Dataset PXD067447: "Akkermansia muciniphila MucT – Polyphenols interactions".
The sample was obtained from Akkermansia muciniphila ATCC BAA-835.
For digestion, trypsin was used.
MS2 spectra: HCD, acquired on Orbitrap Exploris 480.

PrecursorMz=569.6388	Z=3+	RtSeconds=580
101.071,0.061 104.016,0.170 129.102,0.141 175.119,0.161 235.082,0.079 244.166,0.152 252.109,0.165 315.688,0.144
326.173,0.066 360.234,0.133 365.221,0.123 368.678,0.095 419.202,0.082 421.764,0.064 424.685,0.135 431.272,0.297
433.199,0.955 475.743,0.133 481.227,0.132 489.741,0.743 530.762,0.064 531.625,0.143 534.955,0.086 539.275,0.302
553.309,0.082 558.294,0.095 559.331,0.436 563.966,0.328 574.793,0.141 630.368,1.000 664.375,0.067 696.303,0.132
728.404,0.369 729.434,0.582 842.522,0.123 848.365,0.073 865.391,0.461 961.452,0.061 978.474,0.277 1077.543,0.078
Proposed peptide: NHQREAEIVAQAGKR [very strong]
Modifications: none
Precursor mass error: -1.5 ppm
Intensity explained: 87%
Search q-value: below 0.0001
Measured neutral mass: 1705.895 Da
Order taken from the database: R4-A6, G13-K14
Peak labels: 101.07: immonium Q, 175.12: y1, 235.08: b2-NH3, 252.11: b2, 315.69: y6(2+), 360.23: y3, 365.22: y7(2+), 368.68: b6(2+), 421.76: y8(2+), 424.69: b7-NH3(2+), 431.27: y4, 433.20: b7(2+), 481.23: b8-NH3(2+), 489.74: b8(2+), 530.76: b9-NH3(2+), 531.63: y14(3+), 539.28: b9(2+), 559.33: y5, 563.97: precursor-NH3(3+), 574.79: b10(2+), 630.37: y6, 664.38: y12(2+), 728.40: y13(2+), 729.43: y7, 842.52: y8, 848.37: b7-NH3, 865.39: b7, 961.45: b8-NH3, 978.47: b8, 1077.54: b9